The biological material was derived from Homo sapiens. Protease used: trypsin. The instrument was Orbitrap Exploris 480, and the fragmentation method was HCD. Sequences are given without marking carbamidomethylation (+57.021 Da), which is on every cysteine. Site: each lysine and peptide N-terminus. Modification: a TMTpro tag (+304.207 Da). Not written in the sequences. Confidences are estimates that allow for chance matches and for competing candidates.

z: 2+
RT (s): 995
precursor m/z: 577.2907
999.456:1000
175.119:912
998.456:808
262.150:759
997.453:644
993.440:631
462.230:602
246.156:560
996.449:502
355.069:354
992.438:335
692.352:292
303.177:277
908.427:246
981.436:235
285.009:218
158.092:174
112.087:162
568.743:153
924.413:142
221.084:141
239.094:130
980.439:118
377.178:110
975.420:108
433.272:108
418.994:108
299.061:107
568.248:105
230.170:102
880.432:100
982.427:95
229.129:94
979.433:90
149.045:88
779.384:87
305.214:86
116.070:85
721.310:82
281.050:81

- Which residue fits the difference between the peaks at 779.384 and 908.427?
  A residue mass of 129.043, that of glutamate (E), matches the observed gap of 129.043.

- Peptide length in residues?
  8 residues long.

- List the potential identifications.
  QGSDSEAR (98%)

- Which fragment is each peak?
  {"imm R-NH3": 112.09, "y1-NH3": 158.09, "y1": 175.12, "y2-NH3": 229.13, "y2": 246.16, "intact tag": 305.21, "b1": 433.27, "y4": 462.23, "b4": 692.35, "y7": 721.31, "b5": 779.38, "a6": 880.43, "b6": 908.43}

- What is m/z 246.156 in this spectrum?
  The peak at m/z 246.156 belongs to y2, i.e. the last 2 residues (AR), charge 1+.

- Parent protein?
  Isoform 2 of NADH dehydrogenase [ubiquinone] flavoprotein 3, mitochondrial (NDUFV3, P56181-2), residues 135 to 142.

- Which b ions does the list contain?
  b1, b4, b5 and b6.

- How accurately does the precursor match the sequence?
  The error is -2.4 ppm relative to the theoretical m/z of 577.2921.